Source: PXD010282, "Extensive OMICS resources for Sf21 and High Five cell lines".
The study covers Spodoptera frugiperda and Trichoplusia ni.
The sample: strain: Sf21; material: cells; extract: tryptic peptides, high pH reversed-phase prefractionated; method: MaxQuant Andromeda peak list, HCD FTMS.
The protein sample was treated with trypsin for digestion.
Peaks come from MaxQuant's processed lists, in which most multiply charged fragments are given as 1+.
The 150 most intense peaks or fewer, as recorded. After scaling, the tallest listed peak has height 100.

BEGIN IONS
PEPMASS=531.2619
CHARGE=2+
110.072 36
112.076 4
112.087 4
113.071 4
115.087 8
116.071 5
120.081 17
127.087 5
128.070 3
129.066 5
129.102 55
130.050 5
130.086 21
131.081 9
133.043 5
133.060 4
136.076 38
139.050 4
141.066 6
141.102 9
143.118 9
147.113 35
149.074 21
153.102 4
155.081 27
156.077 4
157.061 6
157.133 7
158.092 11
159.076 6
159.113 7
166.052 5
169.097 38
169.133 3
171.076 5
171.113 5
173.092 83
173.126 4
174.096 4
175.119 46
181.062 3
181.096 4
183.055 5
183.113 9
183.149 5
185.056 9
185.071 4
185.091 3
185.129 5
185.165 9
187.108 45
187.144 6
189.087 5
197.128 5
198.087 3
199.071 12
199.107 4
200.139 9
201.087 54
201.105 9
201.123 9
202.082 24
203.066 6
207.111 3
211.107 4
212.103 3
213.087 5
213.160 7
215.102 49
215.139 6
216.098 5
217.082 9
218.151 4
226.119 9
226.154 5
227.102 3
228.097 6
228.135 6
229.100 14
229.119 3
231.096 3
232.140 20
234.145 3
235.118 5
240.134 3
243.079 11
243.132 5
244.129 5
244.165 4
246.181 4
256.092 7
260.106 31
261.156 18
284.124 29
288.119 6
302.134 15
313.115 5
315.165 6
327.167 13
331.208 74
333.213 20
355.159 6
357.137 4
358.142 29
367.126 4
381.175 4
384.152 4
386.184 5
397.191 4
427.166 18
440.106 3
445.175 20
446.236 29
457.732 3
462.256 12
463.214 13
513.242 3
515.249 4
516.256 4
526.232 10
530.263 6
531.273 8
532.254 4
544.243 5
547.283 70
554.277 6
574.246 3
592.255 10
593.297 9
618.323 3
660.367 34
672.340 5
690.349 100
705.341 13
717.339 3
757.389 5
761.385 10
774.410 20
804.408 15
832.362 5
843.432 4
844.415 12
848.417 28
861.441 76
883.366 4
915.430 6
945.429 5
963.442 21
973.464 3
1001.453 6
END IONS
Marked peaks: 175.119 (y(1)+ +R); 232.140 (y(2)+ +G); 331.208 (y(3)+ +V); 446.236 (y(4)+ +D); 547.283 (y(5)+ +T); 660.367 (y(6)+ +L); 774.410 (y(7)+ +N); 861.441 (y(8)+ +S); 201.087 (b(2)+ +AE); 288.119 (b(3)+ +S); 515.249 (b(5)+ +NL); 158.092 (y(1)-NH3+); 757.389 (y(7)-NH3+); 843.432 (y(8)-H2O+); 844.415 (y(8)-NH3+); 973.464 (y(9)-NH3+); 384.152 (b(4)-H2O+); 173.092 (a(2)+); 315.165 (int(SNL)); 112.087 (R-NH3 immonium); 174.096 (a(2)+ iso1)
Peptide: AESNLTDVGR
Posterior probability: 0.90
Elemental formula: C42H72N14O18
Mass error: -5.3 ppm
Explained intensity: 29%
Precursor neutral mass: 1060.509 Da
Residues the ladder does not order: A1-E2